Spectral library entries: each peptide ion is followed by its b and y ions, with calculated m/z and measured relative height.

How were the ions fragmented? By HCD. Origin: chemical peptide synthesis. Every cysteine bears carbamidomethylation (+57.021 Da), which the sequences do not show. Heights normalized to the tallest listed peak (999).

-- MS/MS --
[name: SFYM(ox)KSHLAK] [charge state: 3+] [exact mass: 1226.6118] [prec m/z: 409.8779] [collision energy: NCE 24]
       mz INTENSITY       ion
=============================
  147.113        69        y1
  218.150        62        y2
  234.650         8      y4++
  235.108       157        b2
  278.166         9      y5++
  331.234        40        y3
  342.214        23      y6++
  398.171        11        b3
  415.731       147      y7++
  449.200        13      b7++
  468.293        28        y4
  497.263       999      y8++
  505.742        12      b8++
  541.260        13      b9++
  545.206         5        b4
  555.325        62        y5
  570.797       109      y9++
  683.420       107        y6
  830.455        14        y7

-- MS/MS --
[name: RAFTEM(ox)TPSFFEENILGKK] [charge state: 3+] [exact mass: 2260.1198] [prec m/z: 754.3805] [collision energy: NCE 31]
       mz INTENSITY       ion
=============================
  147.113       202        y1
  275.208       110        y2
  303.156        26      b5++
  332.229       474        y3
  375.214       169        b3
  376.673       142      b6++
  401.245        20      y7++
  427.197       141      b7++
  445.313       417        y4
  465.766        43      y8++
  475.724        43      b8++
  476.262       204        b4
  519.240        44      b9++
  539.301       237      y9++
  558.397       127        y5
  592.774        38     b10++
  605.304       870        b5
  612.835       156     y10++
  656.351        79     y11++
  666.308        34     b11++
  672.440       265        y6
  704.877       574     y12++
  730.829        31     b12++
  752.340       610        b6
  755.401       219     y13++
  795.351        25     b13++
  801.483       432        y7
  852.372        37     b14++
  853.387       999        b7
  908.914        35     b15++
  930.525       643        y8
  965.456        26     b16++
 1037.472       289        b9
 1077.594       743        y9
 1184.541       233       b10
 1224.662       300       y10
 1311.694       314       y11
 1331.609        51       b11
 1408.747       376       y12
 1460.651        16       b12
 1509.795        28       y13
 1703.737        17       b14

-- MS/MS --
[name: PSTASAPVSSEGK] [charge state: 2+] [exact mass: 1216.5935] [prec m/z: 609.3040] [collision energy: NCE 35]
       mz INTENSITY       ion
=============================
  147.113        64        y1
  185.092       376        b2
  204.134       223        y2
  286.140       197        b3
  333.177        61        y3
  352.185        40      y7++
  357.177       147        b4
  420.209       121        y4
  444.209        52        b5
  507.241       326        y5
  515.246        75        b6
  606.309        44        y6
  612.299        12        b7
  703.362       999        y7
  774.399       289        y8
  861.431       517        y9
  932.468       350       y10
 1014.474        23       b11
 1033.516       325       y11
 1120.548       320       y12

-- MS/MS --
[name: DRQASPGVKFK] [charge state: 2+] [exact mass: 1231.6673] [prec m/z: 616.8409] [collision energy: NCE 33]
       mz INTENSITY       ion
=============================
  147.113       478        y1
  272.135        74        b2
  294.181       679        y2
  406.206        20      b8++
  422.276       222        y3
  471.231        36        b4
  543.788       603     b10++
  558.263       271        b5
  559.327       455     y10++
  675.419       134        y6
  712.337       247        b7
  762.451        50        y7
  811.406       999        b8
  833.488        27        y8
  939.501       696        b9
  961.547        31        y9
 1086.569        66       b10

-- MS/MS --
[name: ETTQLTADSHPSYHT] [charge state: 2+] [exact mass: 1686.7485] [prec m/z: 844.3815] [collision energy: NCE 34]
       mz INTENSITY       ion
=============================
  231.098       174        b2
  257.124       288        y2
  460.204       131        b4
  604.273       999        y5
  828.363       224        y7
  943.390       110        y8
 1014.428       335        y9
 1115.475       493       y10
 1228.559       249       y11

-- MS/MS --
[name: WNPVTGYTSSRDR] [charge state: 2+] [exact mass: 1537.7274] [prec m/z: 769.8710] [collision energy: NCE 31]
       mz INTENSITY       ion
=============================
  175.119       396        y1
  301.130       183        b2
  619.810       999     y11++
  620.311       513        y5
  676.831       212     y12++
  941.444        58        y8
 1042.491       103        y9
 1238.612        98       y11
 1364.623       245       b12

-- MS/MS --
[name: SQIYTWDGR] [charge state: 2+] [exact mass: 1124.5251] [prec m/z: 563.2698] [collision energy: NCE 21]
       mz INTENSITY       ion
=============================
  175.119        28        y1
  216.098       999        b2
  232.140        57        y2
  329.182       355        b3
  347.167        45        y3
  455.725        36      y7++
  492.245        79        b4
  519.754        18      y8++
  533.247       136        y4
  593.293        22        b5
  634.294       320        y5
  797.358       744        y6
  910.442       692        y7

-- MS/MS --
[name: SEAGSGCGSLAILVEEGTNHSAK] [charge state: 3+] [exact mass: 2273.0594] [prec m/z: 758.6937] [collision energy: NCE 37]
       mz INTENSITY       ion
=============================
  147.113       145        y1
  217.082       999        b2
  288.119       165        b3
  305.182       108        y3
  442.241       174        y4
  556.284       125        y5
  657.331        64        y6
  714.353       354        y7
  843.396       257        y8
  972.438       552        y9
  977.399        92       b11
 1071.506       445       y10
 1184.591       383       y11
 1297.675       125       y12
 1368.712       146       y13